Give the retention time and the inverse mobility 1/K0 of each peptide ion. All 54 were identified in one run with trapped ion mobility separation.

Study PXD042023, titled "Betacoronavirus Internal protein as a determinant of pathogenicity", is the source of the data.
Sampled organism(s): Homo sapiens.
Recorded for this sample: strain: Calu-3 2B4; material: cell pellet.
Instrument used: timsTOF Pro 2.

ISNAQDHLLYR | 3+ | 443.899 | 20.9 min | 0.782
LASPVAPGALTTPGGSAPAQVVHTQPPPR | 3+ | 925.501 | 36.8 min | 1.172
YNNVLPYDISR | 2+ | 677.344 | 36.2 min | 0.949
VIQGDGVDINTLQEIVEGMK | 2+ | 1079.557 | 52.7 min | 1.223
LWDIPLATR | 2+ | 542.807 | 43.7 min | 0.863
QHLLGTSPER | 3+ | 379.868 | 13.8 min | 0.712
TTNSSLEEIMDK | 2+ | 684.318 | 32.0 min | 0.950
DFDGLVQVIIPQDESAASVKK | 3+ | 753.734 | 46.8 min | 0.946
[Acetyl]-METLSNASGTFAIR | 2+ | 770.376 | 47.3 min | 1.095
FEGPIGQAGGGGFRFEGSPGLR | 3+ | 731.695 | 42.4 min | 1.017
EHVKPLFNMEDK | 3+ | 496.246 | 22.9 min | 0.781
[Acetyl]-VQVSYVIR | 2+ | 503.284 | 40.0 min | 0.846
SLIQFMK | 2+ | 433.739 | 36.9 min | 0.781
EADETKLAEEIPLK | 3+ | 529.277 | 35.5 min | 0.851
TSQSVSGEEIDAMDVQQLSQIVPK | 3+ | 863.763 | 48.0 min | 1.056
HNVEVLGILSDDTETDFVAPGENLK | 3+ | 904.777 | 47.7 min | 1.007
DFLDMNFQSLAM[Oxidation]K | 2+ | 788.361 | 49.1 min | 1.048
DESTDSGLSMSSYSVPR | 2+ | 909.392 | 35.8 min | 1.101
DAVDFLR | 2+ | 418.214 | 34.8 min | 0.768
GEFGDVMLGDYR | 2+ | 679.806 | 40.3 min | 0.959
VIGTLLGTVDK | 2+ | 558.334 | 36.6 min | 0.891
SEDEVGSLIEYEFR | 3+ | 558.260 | 46.0 min | 0.861
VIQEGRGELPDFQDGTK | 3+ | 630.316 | 29.1 min | 0.827
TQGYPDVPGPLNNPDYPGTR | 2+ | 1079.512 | 38.1 min | 1.182
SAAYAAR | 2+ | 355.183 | 8.3 min | 0.723
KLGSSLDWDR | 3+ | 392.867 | 24.5 min | 0.705
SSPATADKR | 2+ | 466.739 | 10.1 min | 0.792
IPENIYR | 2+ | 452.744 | 21.4 min | 0.811
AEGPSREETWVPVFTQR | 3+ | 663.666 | 37.6 min | 0.938
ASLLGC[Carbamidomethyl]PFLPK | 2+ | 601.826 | 41.1 min | 0.904
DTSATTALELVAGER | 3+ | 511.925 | 42.6 min | 0.791
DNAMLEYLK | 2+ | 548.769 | 39.4 min | 0.884
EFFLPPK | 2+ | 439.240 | 35.2 min | 0.816
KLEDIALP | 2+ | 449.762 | 36.8 min | 0.790
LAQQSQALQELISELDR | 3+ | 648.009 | 37.6 min | 0.906
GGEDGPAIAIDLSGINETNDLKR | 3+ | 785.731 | 42.0 min | 0.973
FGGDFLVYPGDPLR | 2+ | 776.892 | 47.9 min | 1.014
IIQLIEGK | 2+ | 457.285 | 30.7 min | 0.806
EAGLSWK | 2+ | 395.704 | 22.3 min | 0.721
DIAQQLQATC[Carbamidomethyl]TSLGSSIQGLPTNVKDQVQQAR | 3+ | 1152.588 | 47.0 min | 1.145
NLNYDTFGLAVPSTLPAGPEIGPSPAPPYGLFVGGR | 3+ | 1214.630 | 55.3 min | 1.139
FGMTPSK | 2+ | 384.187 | 15.9 min | 0.721
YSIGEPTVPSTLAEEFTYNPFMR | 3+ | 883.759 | 53.8 min | 1.058
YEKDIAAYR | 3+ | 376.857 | 15.6 min | 0.754
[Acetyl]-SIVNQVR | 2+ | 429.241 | 17.4 min | 0.793
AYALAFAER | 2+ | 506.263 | 32.3 min | 0.877
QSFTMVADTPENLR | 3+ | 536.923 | 36.6 min | 0.849
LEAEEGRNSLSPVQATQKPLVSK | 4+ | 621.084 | 26.4 min | 0.914
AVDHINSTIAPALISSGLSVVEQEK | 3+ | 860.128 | 48.3 min | 1.124
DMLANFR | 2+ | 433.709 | 33.7 min | 0.805
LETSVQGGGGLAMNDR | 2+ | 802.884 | 27.1 min | 1.029
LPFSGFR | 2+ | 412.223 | 33.8 min | 0.794
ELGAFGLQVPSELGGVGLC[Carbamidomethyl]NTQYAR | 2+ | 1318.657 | 50.8 min | 1.367
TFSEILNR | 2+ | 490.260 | 29.5 min | 0.830